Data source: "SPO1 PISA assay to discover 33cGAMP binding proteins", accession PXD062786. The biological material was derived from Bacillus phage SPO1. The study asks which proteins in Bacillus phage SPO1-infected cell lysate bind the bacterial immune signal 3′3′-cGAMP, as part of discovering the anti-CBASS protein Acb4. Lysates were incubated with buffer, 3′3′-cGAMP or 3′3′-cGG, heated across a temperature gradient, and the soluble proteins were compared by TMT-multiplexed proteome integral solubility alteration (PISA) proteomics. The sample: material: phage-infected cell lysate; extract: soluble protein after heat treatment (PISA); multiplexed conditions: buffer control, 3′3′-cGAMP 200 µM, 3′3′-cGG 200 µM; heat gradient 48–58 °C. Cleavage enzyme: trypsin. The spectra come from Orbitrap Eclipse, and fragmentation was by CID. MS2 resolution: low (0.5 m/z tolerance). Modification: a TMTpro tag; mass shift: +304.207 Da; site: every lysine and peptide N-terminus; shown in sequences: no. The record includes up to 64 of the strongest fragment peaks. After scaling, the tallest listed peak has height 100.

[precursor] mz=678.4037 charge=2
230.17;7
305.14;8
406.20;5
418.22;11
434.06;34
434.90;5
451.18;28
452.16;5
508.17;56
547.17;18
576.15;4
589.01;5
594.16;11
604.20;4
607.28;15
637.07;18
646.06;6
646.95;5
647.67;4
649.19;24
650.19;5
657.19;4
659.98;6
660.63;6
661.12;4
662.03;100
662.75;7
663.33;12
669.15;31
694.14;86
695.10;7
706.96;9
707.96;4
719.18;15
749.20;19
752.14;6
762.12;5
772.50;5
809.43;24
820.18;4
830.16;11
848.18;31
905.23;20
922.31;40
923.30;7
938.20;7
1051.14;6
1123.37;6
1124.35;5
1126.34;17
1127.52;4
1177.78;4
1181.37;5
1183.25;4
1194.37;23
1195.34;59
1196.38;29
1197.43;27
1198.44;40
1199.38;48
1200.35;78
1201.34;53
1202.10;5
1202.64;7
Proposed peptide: ELDSVGK - 99%
Precursor error: -1.8 ppm | Share of listed intensity explained: 46% | Cleavages seen: 6 of 6 | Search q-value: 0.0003 | Stretches of unproven order: none
Explained peaks: {"406.20": "a1", "434.06": "b1", "434.90": "b1 M+1", "451.18": "y1", "452.16": "y1 M+1", "508.17": "y2", "547.17": "b2", "607.28": "y3", "662.03": "b3", "669.15": "precursor-H2O^2+", "694.14": "y4", "695.10": "y4 M+1", "749.20": "b4", "809.43": "y5", "830.16": "b5-H2O", "848.18": "b5", "905.23": "b6", "922.31": "y6", "923.30": "y6 M+1"}